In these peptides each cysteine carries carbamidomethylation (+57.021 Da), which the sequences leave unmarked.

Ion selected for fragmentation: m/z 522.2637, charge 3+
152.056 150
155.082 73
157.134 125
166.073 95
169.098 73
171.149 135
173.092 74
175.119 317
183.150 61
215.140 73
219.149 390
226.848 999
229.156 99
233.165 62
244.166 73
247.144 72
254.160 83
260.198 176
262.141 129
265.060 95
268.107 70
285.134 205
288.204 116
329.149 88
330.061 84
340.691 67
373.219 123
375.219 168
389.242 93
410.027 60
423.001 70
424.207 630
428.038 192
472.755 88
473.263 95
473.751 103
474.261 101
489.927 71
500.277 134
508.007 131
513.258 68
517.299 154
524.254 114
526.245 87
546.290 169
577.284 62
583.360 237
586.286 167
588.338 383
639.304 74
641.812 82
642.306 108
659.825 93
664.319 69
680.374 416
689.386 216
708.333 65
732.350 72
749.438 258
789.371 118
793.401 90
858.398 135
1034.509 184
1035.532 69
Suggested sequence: FVFHGGSGSTAQEIK
Chance of being right: 99%
Share of listed intensity explained: 27%
Bonds covered: 10 of 14
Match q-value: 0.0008
Source protein: Fructose-bisphosphate aldolase class 2 (fbaA, P0AB72)
Location: 262-276
Species: Escherichia coli
Order not fixed by the main ion series: F1-V2, G5-S7, I14-K15
Identified fragments: 219.149 = a2; 588.338 = y5; 689.386 = y6; 1034.509 = y11; 260.198 = y2; 586.286 = y12(2+); 517.299 = y4; 858.398 = b9-H2O; 500.277 = y4-NH3; 789.371 = b8; 389.242 = y3; 659.825 = y13(2+); 329.149 = internal AQE; 247.144 = b2; 732.350 = b7; 513.258 = b4-H2O; 577.284 = y12-H2O(2+)

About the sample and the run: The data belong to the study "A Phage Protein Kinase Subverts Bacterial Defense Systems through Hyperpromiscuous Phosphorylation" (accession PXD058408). Sample organism: Escherichia coli. Recorded for this sample: material: cells. The protein sample was treated with trypsin for digestion. Which fragmentation method? HCD.